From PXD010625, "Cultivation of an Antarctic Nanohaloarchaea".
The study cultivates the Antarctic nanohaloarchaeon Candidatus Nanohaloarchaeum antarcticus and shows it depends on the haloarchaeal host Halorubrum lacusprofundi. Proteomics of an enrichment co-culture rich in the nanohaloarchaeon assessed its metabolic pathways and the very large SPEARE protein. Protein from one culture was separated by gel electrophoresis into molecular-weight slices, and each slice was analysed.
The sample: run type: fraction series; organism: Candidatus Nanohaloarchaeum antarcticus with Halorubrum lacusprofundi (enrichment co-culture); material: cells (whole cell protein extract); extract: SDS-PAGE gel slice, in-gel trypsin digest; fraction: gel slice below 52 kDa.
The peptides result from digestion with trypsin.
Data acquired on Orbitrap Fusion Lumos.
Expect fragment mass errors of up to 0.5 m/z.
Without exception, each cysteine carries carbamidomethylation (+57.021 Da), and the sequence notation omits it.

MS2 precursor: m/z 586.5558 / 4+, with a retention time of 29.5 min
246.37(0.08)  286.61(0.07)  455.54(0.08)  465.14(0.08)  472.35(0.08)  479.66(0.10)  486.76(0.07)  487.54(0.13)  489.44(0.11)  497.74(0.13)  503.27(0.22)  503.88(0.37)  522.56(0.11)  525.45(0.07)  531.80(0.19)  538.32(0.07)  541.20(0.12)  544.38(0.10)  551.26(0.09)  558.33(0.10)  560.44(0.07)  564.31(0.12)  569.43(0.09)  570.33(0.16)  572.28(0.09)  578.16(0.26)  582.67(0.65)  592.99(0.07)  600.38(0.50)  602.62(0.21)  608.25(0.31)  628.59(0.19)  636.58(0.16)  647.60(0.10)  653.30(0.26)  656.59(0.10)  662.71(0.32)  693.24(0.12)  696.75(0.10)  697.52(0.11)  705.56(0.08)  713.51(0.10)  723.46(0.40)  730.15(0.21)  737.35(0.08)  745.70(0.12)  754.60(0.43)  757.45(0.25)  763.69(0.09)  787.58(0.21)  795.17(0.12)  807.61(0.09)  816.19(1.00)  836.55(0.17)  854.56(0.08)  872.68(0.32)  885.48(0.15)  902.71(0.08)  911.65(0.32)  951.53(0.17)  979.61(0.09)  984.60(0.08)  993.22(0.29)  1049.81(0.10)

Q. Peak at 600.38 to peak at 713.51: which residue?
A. Gap: 113.13 | Match: leucine or isoleucine (L/I) | Residue mass: 113.08

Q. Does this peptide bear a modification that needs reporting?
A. No.

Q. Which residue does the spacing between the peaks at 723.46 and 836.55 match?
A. Gap: 113.09 | Match: leucine or isoleucine (L/I) | Residue mass: 113.08

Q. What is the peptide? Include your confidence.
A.
- LRDSQLGDDRVHDISNYIVK, almost certain

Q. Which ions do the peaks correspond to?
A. y2 246.37, b4 472.35, y13^3 525.45, b5 600.38, b16^3 608.25, b11^2 628.59, b17^3 662.71, y6-18 705.56, b6 713.51, y6 723.46, y12^2 730.15, b13^2 754.60, y13^2 787.58, y14^2 816.19, y7 836.55, b15^2 854.56, y15^2 872.68, b8 885.48, b16-18^2 902.71, b16^2 911.65, y8 951.53, b17^2 993.22, b18^2 1049.81

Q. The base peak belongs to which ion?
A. Ion y14^2 is the peak at m/z 816.19: the last 14 residues (GDDRVHDISNYIVK), charge 2+.

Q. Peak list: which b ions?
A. b4, b5, b6, b8, b11, b13, b15, b16, b17 and b18.